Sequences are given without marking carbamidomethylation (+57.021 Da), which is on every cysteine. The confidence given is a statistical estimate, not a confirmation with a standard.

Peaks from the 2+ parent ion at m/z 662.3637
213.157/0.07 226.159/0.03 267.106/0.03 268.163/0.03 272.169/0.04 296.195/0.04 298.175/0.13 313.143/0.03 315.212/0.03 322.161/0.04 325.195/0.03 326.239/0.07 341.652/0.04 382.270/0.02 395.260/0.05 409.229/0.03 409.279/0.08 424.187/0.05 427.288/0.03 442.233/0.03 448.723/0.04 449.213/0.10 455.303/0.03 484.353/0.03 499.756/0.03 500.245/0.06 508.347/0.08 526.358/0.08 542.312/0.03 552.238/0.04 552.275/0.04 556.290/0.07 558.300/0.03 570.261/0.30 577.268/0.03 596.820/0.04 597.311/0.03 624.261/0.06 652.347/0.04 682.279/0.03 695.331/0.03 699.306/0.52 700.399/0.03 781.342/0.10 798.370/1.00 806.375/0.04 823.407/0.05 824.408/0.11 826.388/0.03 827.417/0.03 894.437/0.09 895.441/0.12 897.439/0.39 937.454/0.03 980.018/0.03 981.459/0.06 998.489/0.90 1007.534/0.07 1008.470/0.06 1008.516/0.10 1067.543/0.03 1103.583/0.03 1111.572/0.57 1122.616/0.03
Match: IVITVVEEHER
Probability correct: 0.99
Competing matches: n/a
PTMs: none; Mass error: -5.0 ppm; Share of listed intensity explained: 69%; Bond coverage: 6 of 10; Taxon: Mus musculus; Observed mass: 1322.713 Da
Identified fragments: {"b2": 213.16, "int EH": 267.11, "b3": 326.24, "b4-H2O": 409.28, "y3-NH3": 424.19, "b4": 427.29, "b5-H2O": 508.35, "b5": 526.36, "y9++": 556.29, "y4": 570.26, "y10-H2O++": 596.82, "y10-NH3++": 597.31, "y5-NH3": 682.28, "y5": 699.31, "y6-NH3": 781.34, "y6": 798.37, "y7": 897.44, "y8-NH3": 981.46, "y8": 998.49, "y9": 1111.57}

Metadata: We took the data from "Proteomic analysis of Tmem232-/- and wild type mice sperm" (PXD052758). Source organism: Mus musculus. Experimental condition: material: sperm from caudal epididymis; time: 8 weeks old; multiplexed genotypes: Tmem232 knockout and wild type. Proteolysis was carried out with trypsin. Mass spectrometer: timsTOF Pro. Fragments with a clear isotope pattern were recalculated as singly charged ions.